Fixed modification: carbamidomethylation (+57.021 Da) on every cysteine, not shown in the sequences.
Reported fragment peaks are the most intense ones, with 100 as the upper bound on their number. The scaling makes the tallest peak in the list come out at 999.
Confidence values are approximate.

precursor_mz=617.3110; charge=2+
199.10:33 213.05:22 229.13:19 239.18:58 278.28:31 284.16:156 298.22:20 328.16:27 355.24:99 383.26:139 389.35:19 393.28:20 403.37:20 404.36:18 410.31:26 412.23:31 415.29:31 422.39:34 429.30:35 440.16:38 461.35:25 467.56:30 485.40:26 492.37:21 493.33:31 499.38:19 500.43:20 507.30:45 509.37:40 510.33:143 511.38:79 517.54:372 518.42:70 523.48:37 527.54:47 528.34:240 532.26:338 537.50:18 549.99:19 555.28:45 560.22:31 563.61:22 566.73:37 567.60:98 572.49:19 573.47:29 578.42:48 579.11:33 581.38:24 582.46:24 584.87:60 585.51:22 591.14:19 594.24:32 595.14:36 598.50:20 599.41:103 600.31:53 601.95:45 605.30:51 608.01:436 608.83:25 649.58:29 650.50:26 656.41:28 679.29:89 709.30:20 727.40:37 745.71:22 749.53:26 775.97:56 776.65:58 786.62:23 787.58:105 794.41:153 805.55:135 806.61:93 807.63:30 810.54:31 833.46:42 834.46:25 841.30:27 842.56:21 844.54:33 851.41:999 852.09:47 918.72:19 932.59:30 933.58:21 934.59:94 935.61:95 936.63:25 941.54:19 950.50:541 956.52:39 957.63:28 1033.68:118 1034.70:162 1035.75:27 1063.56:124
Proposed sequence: VAIVGDTANDMK
Confidence: confident
Formula: C51H88N14O19S; Precursor error: +0.3 ppm; Cleavages seen: 9 of 11; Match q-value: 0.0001; Measured neutral mass: 1232.607 Da; Residues the ladder does not order: V1-A2, M11-K12
Peak annotations:
- y2, 278.28
- y3, 393.28
- y4, 507.30
- y5, 578.42
- y6, 679.29
- y7, 794.41
- y8, 851.41
- y9, 950.50
- y10, 1063.56
- y10^2, 532.26
- b3, 284.16
- b4, 383.26
- b6, 555.28
- b7, 656.41
- b8, 727.40
- b10, 956.52
- y8-H2O, 833.46
- b5-H2O, 422.39
- a4, 355.24
- p-H2O^2, 608.01
- b10 M+1, 957.63

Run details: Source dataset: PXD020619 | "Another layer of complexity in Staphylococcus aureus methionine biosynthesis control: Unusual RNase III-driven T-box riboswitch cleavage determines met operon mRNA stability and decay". Sample from Staphylococcus aureus subsp. aureus str. Newman. The digesting enzyme was trypsin. Ions fragmented via CID. Fragment tolerance: 0.5 m/z.